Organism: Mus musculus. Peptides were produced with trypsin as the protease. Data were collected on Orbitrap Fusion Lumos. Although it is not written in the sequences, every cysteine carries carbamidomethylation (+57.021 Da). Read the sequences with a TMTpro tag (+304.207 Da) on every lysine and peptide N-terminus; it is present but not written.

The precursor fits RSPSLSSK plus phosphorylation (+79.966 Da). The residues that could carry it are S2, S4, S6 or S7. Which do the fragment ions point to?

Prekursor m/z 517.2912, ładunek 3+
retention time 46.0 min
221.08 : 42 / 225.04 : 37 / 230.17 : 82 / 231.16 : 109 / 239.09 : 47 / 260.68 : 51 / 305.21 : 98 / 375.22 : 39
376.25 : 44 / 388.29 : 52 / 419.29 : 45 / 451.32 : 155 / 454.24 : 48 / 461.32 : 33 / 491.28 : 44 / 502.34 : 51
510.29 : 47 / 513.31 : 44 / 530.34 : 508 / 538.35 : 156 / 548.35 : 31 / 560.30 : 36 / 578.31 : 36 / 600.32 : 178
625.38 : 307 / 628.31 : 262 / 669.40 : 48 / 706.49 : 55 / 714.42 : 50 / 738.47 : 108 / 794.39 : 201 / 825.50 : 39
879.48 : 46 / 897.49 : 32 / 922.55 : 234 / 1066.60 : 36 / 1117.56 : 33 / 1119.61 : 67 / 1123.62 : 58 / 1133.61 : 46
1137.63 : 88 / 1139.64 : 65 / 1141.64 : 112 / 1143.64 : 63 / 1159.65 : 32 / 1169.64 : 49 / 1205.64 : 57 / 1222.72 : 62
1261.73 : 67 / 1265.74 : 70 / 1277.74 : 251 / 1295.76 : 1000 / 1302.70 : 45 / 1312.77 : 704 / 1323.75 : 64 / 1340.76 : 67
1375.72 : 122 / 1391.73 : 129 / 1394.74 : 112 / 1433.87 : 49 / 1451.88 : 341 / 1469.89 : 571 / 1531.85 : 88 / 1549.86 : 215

The peptide is RS(+79.97)PSLSSK, with the modification on S2. Evidence: b2+ at 628.31, y5+ at 825.50 and y6+ at 922.55. Fits S2. Does not fit S4. The evidence from y3+ at 625.38, b2+ at 628.31 and y6+ at 922.55 fits S2 and not S6. The signal assigned to y3+ at 625.38, b2+ at 628.31 and y6+ at 922.55 is compatible with S2 and not with S7.

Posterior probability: 99%
Assignments: 231.16 = b1++, 305.21 = tag ion, 451.32 = y1+, 454.24 = b5-H2O++, 461.32 = b1+, 530.34 = b2-H3PO4+, 538.35 = y2+, 600.32 = a2+, 625.38 = y3+, 628.31 = b2+, 714.42 = b4-H3PO4+, 738.47 = y4+, 794.39 = b4-H2O+, 825.50 = y5+, 922.55 = y6+, 1549.86 = parent+